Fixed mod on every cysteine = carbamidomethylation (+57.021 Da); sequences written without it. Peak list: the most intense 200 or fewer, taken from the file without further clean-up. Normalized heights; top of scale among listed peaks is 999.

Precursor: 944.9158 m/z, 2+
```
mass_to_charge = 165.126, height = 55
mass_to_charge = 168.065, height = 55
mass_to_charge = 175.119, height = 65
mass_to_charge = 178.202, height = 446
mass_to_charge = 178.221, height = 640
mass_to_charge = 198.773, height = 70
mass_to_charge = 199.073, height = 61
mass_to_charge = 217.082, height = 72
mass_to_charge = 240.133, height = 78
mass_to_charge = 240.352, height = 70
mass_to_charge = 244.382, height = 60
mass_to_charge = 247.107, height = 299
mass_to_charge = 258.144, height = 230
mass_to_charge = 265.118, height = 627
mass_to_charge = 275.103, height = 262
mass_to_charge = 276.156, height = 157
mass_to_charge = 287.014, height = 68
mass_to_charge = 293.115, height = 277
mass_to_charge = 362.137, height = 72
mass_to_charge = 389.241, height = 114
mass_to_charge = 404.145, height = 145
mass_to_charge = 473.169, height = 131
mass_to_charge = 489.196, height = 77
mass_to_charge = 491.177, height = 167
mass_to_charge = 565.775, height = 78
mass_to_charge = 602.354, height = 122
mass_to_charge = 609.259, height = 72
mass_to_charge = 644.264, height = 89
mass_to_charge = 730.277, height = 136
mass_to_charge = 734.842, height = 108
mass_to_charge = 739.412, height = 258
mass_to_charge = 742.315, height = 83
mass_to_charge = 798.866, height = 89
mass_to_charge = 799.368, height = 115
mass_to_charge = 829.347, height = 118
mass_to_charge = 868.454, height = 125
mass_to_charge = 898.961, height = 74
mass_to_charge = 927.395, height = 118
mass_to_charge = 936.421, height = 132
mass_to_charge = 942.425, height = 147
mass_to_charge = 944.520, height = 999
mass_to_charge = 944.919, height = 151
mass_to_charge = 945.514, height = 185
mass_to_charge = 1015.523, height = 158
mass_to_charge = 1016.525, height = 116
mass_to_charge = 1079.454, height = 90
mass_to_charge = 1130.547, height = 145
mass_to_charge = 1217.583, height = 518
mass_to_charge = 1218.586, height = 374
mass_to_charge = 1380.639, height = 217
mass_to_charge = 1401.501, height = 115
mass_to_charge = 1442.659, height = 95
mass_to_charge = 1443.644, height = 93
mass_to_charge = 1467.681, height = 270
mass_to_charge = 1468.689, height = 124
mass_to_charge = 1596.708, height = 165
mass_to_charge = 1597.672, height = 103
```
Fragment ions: 199.073 [internal-ES-H2O], 217.082 [internal-ES], 258.144 [y2-H2O], 265.118 [a2], 275.103 [b2-H2O], 276.156 [y2], 293.115 [b2], 389.241 [y3], 404.145 [b3-H2O], 491.177 [b4-H2O], 565.775 [y9++], 602.354 [y5], 739.412 [y6], 798.866 [y13++], 799.368 [y13++ M+1], 868.454 [y7], 944.919 [parent++], 1015.523 [y8], 1016.525 [y8 M+1], 1130.547 [y9], 1217.583 [y10], 1218.586 [y10 M+1], 1380.639 [y11], 1467.681 [y12], 1468.689 [y12 M+1], 1596.708 [y13]
First choice: EYESYSDFEHNVIEK, 0.99
Formula: C84H117N19O31
Matched intensity: 51%
Bond coverage: 11 of 14
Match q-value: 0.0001
Protein: Complement component C8 beta chain (C8B, A0A1D5RJJ1)
Location: 233-247
Species: Macaca mulatta
Residues whose order the peaks leave open: E1-Y2, N11-V12, E14-K15

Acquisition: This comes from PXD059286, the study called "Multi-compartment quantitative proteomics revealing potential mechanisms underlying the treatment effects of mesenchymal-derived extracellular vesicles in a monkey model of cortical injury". Organism(s): Macaca mulatta. The sample: material: depleted plasma; health: cortical injury of primary motor cortex; time: 14 days after injury (before second infusion). Cleavage enzyme: trypsin. The instrument in this experiment was Orbitrap Fusion Lumos; ions were fragmented by HCD.